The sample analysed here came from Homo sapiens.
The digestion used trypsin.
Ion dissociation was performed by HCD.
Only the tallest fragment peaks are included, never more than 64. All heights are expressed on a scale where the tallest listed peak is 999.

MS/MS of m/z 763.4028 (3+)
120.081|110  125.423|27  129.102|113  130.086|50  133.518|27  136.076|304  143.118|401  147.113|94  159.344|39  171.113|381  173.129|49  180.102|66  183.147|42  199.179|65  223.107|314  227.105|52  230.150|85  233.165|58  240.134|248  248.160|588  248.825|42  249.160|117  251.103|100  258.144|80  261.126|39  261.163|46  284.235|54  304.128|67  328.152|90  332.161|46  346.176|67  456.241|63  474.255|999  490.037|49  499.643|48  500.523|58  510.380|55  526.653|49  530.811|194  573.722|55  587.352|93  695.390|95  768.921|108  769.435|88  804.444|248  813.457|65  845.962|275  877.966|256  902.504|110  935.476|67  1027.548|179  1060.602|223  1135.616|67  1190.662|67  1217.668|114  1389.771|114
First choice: VASYIM(ox)AFTLDGRFLLPETK (0.99)
Elemental formula: C106H166N24O30S
Mass error: -2.5 ppm
Explained intensity: 75%
Protein: Soluble calcium-activated nucleotidase 1 (CANT1, Q8WVQ1)
Location: 370-389
Order taken from the database: V1-A2, Y4-I5, T9-D11, G12-L16, P17-E18
Fragment matches:
120.081  imm. F
129.102  y1-H2O
130.086  y1-NH3
136.076  imm. Y
143.118  a2
147.113  y1
171.113  b2
180.102  y3-H2O 2+
223.107  internal SY-CO
227.105  internal PE
230.150  a3
240.134  b3-H2O
248.160  y2
251.103  internal SY
258.144  b3
261.126  internal IM(ox)
328.152  internal PET
332.161  internal IM(ox)A
456.241  y4-H2O
474.255  y4
530.811  y9 2+
695.390  y12 2+
768.921  y13 2+
804.444  y14 2+
845.962  y15-CH4SO 2+
877.966  y15 2+
1060.602  y9
1389.771  y12